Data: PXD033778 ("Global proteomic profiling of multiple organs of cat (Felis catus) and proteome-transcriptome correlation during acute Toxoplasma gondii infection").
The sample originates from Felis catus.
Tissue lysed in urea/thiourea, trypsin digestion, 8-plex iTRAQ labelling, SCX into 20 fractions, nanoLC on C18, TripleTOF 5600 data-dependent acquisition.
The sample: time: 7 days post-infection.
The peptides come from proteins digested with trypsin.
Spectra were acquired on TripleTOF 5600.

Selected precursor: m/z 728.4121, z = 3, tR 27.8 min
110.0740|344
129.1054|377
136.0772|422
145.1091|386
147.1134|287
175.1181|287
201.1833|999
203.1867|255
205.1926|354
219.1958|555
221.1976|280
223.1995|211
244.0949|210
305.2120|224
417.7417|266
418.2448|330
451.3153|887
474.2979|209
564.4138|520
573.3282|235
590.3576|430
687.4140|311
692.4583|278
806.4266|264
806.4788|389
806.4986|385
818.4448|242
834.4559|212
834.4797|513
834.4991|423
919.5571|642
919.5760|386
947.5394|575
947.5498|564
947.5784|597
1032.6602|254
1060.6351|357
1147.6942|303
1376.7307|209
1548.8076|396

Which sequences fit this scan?
[+304.2054]-REPFLLSGGDDGALK[+304.2054], 99%

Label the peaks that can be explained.
tag ion: 305.2120
b4^2+: 417.7417
y1: 451.3153
b2-17: 573.3282
b2: 590.3576
b3: 687.4140
y4: 692.4583
a4: 806.4788
b4: 834.4797
b5: 947.5498
b6: 1060.6351
b7: 1147.6942
b10: 1376.7307
b12: 1548.8076

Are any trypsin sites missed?
Count: 1. Location: after R1.